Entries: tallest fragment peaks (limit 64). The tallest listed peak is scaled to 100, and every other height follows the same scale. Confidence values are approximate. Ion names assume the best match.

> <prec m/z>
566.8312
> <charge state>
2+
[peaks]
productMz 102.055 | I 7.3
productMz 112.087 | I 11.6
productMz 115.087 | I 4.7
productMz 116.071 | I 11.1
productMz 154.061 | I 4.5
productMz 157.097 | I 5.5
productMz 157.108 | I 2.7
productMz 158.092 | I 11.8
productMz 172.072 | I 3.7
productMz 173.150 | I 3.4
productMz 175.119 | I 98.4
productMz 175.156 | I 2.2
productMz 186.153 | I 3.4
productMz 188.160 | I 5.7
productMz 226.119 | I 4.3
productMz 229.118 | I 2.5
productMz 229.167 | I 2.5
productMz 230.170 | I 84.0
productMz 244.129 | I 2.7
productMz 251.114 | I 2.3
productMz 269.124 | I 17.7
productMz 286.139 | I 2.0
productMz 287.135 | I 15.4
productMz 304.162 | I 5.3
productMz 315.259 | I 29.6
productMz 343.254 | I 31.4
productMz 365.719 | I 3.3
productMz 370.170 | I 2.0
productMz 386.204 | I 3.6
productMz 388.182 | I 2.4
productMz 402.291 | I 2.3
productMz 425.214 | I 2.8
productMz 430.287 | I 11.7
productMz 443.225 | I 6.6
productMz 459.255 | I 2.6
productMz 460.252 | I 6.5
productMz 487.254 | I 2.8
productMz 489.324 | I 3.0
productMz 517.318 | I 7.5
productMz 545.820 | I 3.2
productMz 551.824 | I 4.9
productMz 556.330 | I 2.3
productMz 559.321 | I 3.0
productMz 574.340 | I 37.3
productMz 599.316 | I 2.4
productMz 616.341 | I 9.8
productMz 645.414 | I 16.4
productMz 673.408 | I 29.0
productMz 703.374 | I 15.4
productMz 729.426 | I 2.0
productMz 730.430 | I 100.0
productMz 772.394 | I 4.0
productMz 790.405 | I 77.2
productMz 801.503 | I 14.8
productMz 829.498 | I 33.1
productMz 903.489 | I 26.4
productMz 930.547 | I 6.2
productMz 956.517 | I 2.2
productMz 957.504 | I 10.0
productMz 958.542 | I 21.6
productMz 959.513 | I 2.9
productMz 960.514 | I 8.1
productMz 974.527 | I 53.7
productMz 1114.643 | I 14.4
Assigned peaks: y1 175.12, y2 304.16, y4 460.25, y5 559.32, y6 616.34, y7 703.37, y8 790.41, b1 343.25, b2 430.29, b3 517.32, b4 574.34, b5 673.41, b6 730.43, b7 829.50, b8 958.54, y1-H2O 157.11, y1-NH3 158.09, y2-NH3 287.14, y3-NH3 386.20, y4-NH3 443.23, y6-NH3 599.32, y8-H2O 772.39, b4-H2O 556.33, a1 315.26, a2 402.29, a3 489.32, a5 645.41, a7 801.50, a8 930.55, GV internal 157.10, SGV-H2O internal 226.12, VE internal 229.12, SGV internal 244.13, GVE internal 286.14, Imm-E 102.06, Imm-R-NH3 112.09, tag ion 230.17
Match: [TMT6plex]-ISSGVGVER, 99%
Mods: a TMT 6/10/11-plex tag on the N-terminus | Elemental formula: C45[13C]4H86N13[15N]O16 | Bonds covered: 8 of 8 | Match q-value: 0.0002 | Taxon: Staphylococcus aureus | Observed mass: 1131.648 Da | Order taken from the database: none

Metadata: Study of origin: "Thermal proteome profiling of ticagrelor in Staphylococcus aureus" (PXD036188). Sample source (organism): Staphylococcus aureus. Experimental condition: tmt mix: ticagrelor doses and temperatures (2D thermal proteome profiling). Digest: trypsin. Acquisition instrument: Q Exactive.